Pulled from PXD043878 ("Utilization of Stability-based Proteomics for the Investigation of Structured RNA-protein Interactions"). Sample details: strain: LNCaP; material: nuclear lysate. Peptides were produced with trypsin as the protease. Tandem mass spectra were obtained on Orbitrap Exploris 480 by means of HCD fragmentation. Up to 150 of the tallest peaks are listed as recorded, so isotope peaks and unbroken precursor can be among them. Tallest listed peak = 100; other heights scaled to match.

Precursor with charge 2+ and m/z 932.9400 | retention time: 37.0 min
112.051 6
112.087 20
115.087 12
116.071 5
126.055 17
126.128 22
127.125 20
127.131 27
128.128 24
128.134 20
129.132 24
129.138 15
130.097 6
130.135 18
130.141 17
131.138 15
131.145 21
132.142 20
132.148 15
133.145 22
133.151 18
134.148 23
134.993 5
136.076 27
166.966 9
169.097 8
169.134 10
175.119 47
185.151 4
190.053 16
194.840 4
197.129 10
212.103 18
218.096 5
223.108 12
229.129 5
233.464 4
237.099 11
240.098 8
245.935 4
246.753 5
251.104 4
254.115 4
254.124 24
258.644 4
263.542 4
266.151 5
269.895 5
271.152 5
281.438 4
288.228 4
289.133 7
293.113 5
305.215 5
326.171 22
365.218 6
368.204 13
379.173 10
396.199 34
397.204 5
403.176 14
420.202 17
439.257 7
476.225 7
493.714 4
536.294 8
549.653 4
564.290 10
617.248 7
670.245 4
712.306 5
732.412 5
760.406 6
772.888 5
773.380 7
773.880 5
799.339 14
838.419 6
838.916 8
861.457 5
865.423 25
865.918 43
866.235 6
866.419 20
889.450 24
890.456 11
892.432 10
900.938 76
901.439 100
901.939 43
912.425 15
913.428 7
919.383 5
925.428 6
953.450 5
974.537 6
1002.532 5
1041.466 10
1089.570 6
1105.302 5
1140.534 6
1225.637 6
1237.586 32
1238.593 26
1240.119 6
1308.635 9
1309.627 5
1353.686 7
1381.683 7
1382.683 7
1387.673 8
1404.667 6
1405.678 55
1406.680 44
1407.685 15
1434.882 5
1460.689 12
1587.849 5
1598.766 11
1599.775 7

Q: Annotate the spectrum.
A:
112.087,immonium R-NH3
126.128,tag reporter
127.125,tag reporter
127.131,tag reporter
128.128,tag reporter
128.134,tag reporter
129.132,tag reporter
129.138,tag reporter
130.135,tag reporter
130.141,tag reporter
131.138,tag reporter
131.145,tag reporter
132.142,tag reporter
132.148,tag reporter
133.145,tag reporter
133.151,tag reporter
134.148,tag reporter
136.076,immonium Y
175.119,y1
190.053,b1
240.098,b2-CH4SO
266.151,PAP internal
289.133,y2-NH3
326.171,PVE internal
365.218,PAPV internal
368.204,NRP internal
396.199,b3-CH4SO
397.204,b3-CH4SO 13C
403.176,y3-NH3
420.202,y3
439.257,PVEI internal
564.290,b5-CH4SO
712.306,y5
760.406,b7-CH4SO
799.339,y6
838.419,y14++
838.916,y14++ 13C
889.450,b8-CH4SO
890.456,b8-CH4SO 13C
900.938,precursor-CH4SO++
901.439,precursor-CH4SO++ 13C
901.939,precursor-CH4SO++ 13C2
912.425,y7
913.428,y7 13C
953.450,b8
1002.532,b9-CH4SO
1041.466,y8
1089.570,b10-CH4SO
1140.534,y9
1237.586,y10
1238.593,y10 13C
1308.635,y11
1381.683,b12-CH4SO
1382.683,b12-CH4SO 13C
1387.673,y12-H2O
1405.678,y12
1406.680,y12 13C
1407.685,y12 13C2

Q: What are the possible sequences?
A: [Acetyl]-M[Oxidation]NRPAPVEISYENMR (prob. 0.99)

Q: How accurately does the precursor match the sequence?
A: With a calculated m/z of 932.9377, the error comes to +2.5 ppm.

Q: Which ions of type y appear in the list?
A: y1, y3, y5, y6, y7, y8, y9, y10, y11, y12 and y14.

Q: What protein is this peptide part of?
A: Protein tyrosine phosphatase type IVA 2 (PTP4A2, Q12974), residues 1 to 15.

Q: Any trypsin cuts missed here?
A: None present.